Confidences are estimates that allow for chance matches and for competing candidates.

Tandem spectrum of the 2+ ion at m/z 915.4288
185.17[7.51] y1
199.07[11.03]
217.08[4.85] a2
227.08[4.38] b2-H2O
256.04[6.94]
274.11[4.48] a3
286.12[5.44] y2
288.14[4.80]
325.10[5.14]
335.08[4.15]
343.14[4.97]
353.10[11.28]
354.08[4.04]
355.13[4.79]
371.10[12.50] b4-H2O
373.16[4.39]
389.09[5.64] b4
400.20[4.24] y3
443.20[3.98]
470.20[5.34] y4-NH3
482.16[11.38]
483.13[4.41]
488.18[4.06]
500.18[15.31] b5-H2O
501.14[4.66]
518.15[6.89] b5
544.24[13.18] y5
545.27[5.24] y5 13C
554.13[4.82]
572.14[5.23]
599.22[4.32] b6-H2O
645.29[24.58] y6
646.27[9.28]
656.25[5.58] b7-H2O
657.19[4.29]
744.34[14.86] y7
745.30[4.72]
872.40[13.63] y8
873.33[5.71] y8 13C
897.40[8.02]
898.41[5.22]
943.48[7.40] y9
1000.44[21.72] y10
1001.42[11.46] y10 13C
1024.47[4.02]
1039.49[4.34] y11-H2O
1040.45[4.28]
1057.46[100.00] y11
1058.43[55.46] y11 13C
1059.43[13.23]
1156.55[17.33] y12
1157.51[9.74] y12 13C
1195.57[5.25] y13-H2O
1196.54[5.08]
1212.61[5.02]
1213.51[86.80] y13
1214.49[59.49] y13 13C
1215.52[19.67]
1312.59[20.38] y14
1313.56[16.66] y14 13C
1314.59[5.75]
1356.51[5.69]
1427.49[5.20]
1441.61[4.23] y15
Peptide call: EDGSEVGVGGAQVTGSNTR[Label:13C(6)15N(4)]
P(correct): 99%
Next best: none
Modified residues: a heavy SILAC label on R19
Elemental formula: C65[13C]6H118N20[15N]4O32
Calculated mass: 1828.8427 Da
Explained intensity: 75%
Source protein: Cullin-3 (CUL3, Q13618)
Taxon: Homo sapiens

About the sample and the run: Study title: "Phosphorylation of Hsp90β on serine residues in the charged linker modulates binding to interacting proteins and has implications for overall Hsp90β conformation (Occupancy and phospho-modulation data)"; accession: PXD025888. Organism(s): Homo sapiens. MS used: Orbitrap Fusion. Expect fragment mass errors of up to 0.5 m/z.